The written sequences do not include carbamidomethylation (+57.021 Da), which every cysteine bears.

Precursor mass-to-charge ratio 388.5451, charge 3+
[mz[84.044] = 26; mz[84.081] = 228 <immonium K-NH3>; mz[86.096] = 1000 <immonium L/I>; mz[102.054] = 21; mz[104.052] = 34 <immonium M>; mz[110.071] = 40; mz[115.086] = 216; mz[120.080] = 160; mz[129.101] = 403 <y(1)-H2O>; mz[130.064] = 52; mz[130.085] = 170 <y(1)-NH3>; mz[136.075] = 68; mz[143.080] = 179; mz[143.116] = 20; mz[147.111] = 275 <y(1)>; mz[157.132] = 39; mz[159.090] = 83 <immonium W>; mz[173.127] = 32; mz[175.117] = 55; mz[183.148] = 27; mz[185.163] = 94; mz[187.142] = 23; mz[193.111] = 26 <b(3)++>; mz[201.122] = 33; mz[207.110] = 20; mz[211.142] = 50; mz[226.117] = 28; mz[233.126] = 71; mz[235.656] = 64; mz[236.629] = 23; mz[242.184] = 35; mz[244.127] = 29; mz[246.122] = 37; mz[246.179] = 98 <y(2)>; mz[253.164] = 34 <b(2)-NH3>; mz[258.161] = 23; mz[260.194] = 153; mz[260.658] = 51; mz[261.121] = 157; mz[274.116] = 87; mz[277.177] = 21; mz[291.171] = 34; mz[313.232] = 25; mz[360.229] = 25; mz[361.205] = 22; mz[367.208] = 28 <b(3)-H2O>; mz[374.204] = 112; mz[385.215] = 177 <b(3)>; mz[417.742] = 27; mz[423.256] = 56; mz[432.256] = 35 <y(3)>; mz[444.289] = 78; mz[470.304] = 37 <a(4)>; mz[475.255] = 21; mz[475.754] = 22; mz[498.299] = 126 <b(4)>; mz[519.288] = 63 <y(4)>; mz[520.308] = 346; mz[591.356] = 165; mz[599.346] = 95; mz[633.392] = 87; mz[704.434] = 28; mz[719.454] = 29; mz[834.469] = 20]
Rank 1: LRDLM(ox)SWVK
Confidence: confident
Molecular formula: C52H86N14O14S | Monoisotopic mass: 1162.6169 Da | Precursor mass error: -2.9 ppm | Intensity explained: 47% | Measured neutral mass: 1162.613 Da

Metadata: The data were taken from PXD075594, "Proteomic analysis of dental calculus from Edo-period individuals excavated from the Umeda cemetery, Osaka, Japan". Experimental condition: organism: Homo sapiens; material: dental calculus (archaeological). The sample was digested using trypsin. Instrument used: Q Exactive Plus. Fragmentation used: HCD.